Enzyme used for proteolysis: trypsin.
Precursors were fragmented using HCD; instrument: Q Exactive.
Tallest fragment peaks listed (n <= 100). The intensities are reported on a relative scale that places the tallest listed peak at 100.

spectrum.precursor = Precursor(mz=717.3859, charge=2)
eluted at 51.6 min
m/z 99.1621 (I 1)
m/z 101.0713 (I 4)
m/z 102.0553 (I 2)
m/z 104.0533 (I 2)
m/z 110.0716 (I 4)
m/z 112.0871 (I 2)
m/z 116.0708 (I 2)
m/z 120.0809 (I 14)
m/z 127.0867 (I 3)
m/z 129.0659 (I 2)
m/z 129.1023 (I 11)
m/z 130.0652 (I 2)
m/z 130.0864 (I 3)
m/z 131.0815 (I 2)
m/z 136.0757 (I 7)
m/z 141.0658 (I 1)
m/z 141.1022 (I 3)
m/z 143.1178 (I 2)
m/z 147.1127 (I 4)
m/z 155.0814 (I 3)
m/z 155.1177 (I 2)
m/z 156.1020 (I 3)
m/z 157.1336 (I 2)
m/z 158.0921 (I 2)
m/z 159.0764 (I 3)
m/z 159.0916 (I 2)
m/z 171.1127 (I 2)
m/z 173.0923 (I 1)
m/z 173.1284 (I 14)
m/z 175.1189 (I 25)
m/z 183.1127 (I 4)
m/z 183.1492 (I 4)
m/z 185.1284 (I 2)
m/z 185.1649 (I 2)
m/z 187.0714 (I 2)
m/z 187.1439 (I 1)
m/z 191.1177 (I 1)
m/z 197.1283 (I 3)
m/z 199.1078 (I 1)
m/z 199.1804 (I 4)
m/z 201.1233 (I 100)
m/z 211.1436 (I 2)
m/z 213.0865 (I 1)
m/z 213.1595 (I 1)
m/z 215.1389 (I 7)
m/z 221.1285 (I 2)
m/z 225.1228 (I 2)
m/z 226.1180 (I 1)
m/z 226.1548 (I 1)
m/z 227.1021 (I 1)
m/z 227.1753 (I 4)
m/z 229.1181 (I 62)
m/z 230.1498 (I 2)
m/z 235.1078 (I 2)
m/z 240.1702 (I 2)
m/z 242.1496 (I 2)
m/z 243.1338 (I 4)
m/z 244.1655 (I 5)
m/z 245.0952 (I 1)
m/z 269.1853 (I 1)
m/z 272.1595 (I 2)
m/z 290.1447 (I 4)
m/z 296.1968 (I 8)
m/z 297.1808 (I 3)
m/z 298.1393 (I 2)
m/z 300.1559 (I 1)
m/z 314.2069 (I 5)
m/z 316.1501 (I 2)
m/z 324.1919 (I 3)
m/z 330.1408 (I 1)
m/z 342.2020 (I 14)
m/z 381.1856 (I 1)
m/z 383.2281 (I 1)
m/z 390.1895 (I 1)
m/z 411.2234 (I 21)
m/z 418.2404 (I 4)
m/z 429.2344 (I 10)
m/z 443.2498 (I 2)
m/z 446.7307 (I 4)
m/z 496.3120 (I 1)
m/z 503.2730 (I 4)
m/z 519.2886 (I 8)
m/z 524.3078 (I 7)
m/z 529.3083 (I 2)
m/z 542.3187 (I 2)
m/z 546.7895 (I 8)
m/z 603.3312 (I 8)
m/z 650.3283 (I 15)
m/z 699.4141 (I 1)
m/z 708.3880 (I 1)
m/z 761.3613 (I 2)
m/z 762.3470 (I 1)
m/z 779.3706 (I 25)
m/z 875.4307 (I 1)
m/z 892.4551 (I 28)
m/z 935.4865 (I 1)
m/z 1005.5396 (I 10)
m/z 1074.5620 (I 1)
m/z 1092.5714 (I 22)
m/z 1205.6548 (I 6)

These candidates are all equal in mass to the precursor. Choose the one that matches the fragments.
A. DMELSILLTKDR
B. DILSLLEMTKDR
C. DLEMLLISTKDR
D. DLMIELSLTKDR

Option B. Compare the matched b and y ions: 4 for A, 19 for B, 7 for C and 7 for D.

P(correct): 0.99
Fragment annotation:
immonium E 102.0553
immonium M 104.0533
immonium R-NH3 112.0871
y1-NH3+ 158.0921
y1+ 175.1189
IL-CO internal 199.1804
a2+ 201.1233
LE-CO internal 215.1389
LE-H2O internal 225.1228
IL internal 227.1753
b2+ 229.1181
TK internal 230.1498
LE internal 243.1338
y2+ 290.1447
a3+ 314.2069
b3-H2O+ 324.1919
b3+ 342.2020
y6-H2O++ 381.1856
y6++ 390.1895
b4-H2O+ 411.2234
y3+ 418.2404
b4+ 429.2344
SLLE internal 443.2498
y7++ 446.7307
y8++ 503.2730
y4+ 519.2886
b5-H2O+ 524.3078
b5+ 542.3187
y9++ 546.7895
y10++ 603.3312
y5+ 650.3283
parent-H2O++ 708.3880
y6-H2O+ 761.3613
y6-NH3+ 762.3470
y6+ 779.3706
y7-NH3+ 875.4307
y7+ 892.4551
y8+ 1005.5396
y9-H2O+ 1074.5620
y9+ 1092.5714
y10+ 1205.6548